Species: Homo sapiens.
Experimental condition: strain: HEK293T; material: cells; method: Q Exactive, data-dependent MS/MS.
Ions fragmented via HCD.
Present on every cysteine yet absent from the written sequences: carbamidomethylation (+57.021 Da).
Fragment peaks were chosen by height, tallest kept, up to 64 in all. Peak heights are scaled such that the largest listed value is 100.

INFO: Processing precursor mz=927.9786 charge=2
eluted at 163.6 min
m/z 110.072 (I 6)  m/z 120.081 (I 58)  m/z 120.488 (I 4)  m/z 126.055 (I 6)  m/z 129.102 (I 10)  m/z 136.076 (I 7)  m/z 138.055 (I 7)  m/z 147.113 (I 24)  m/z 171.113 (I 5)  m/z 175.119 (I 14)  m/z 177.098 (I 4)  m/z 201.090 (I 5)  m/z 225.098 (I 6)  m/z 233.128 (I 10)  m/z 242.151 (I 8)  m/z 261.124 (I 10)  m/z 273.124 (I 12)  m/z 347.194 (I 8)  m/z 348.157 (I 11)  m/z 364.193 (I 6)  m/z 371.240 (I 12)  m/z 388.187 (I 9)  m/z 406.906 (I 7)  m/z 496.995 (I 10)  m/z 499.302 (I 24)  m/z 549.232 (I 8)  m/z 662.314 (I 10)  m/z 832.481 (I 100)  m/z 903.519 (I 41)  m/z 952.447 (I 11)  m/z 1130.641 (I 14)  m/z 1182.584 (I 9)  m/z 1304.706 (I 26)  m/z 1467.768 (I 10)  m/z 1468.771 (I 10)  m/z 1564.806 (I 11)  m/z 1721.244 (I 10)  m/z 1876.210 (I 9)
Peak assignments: y1 +R 175.119; y3 +PV 371.240; y4 +Q 499.302; y7 +PHV 832.481; y8 +A 903.519; y10 +NL 1130.641; y12 +SS 1304.706; y13 +Y 1467.768; y14 +P 1564.806; b3 +(+42.01)-TFP 388.187; b8 952.447; b2-H2O 273.124; internal PY-CO 233.128; internal PY 261.124; internal PYS 348.157; internal PYSSN 549.232; internal PYSSNL 662.314; H immonium 110.072; F immonium 120.081; Y immonium 136.076; y13 iso1 1468.771
Best candidate: (+42.01)-TFPYSSNLAPHVQPVR
Confidence: 0.99
PTMs: acetylation on the N-terminus | Calculated mass: 1853.9424 Da | Error: +0.1 ppm | Protein: Homeobox protein Hox-D11 (HOXD11, P31277) | Position in protein: 44-59 | Taxon: Homo sapiens | Order not fixed by the main ion series: T1-F2, N7-L8, P10-V12, P14-V15